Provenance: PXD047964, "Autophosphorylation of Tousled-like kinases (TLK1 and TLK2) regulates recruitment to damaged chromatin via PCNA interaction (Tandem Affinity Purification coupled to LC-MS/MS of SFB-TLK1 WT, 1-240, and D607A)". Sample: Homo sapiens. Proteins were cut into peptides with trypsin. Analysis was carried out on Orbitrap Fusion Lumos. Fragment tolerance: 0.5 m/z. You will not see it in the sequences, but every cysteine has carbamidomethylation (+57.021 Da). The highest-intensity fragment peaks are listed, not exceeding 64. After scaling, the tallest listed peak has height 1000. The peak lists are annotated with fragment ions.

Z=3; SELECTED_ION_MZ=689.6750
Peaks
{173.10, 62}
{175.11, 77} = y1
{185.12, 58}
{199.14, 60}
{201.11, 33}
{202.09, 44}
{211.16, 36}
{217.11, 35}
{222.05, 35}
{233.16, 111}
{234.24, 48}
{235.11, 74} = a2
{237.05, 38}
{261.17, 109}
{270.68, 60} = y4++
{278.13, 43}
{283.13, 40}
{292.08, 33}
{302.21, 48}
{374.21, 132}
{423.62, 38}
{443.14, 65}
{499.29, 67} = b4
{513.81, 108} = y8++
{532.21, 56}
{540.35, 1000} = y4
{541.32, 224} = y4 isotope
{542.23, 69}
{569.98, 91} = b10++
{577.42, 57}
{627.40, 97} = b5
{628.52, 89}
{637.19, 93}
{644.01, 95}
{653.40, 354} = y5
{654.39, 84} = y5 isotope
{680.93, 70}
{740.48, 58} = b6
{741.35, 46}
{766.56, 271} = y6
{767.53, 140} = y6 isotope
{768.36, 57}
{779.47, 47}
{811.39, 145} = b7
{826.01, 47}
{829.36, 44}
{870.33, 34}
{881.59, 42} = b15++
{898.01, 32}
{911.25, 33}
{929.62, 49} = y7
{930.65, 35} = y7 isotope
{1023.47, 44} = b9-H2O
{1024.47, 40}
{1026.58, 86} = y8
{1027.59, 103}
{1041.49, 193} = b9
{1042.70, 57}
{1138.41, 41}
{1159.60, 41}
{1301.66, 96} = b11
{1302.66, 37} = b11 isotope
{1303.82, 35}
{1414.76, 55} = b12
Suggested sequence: FDVHQLAN[Deamidated]DPYLLPHMR
Certainty: 90%
Error: -0.6 ppm
Share of listed intensity explained: 61%
Cleavages seen: 11 of 16
Protein match: Serine/threonine-protein kinase tousled-like 1 (TLK1, Q9UKI8)
Location: 723-739
Species: Homo sapiens